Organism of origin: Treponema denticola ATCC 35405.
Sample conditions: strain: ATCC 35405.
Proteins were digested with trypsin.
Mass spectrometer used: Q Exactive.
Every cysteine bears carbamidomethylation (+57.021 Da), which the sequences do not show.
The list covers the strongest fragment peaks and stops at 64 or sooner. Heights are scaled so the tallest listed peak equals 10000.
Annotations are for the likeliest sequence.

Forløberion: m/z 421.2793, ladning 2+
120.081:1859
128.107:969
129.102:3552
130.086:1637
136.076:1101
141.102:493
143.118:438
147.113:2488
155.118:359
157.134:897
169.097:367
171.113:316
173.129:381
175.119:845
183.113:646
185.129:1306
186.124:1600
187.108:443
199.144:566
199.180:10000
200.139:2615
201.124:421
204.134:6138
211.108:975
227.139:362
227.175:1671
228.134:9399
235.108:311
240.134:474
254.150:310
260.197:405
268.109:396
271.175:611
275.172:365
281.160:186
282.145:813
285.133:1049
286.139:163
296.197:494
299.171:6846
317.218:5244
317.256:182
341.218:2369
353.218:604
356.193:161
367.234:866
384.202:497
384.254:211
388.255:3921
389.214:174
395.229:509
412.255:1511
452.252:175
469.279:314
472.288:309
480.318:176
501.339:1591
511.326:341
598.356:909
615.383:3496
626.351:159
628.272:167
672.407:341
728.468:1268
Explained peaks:
  147.113 y1 +K
  204.134 y2 +G
  317.218 y3 +L
  388.255 y4 +A
  501.339 y5 +L
  615.383 y6 +N
  728.468 y7 +L
  227.175 b2 +LL
  341.218 b3 +N
  129.102 y1-H2O
  130.086 y1-NH3
  186.124 y2-H2O
  187.108 y2-NH3
  598.356 y6-NH3
  199.180 a2
  143.118 int(LG-CO)
  157.134 int(LA-CO)
  171.113 int(LG)
  185.129 int(LA)
  200.139 int(LN-CO)
  228.134 int(LN)
  299.171 int(NLA)
  412.255 int(LNLA)
Peptide candidates:
  LLNLALGK (99%)
Calculated monoisotopic mass: 840.5433 Da
Precursor error: +0.9 ppm
Matched intensity: 78%
Backbone bonds with an ion: 7 of 7
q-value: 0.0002
Protein: Uncharacterized protein (TDE_0585, Q73Q59)
Location: 172-179
Taxon: Treponema denticola
Neutral mass: 840.544 Da
Residues the ladder does not order: none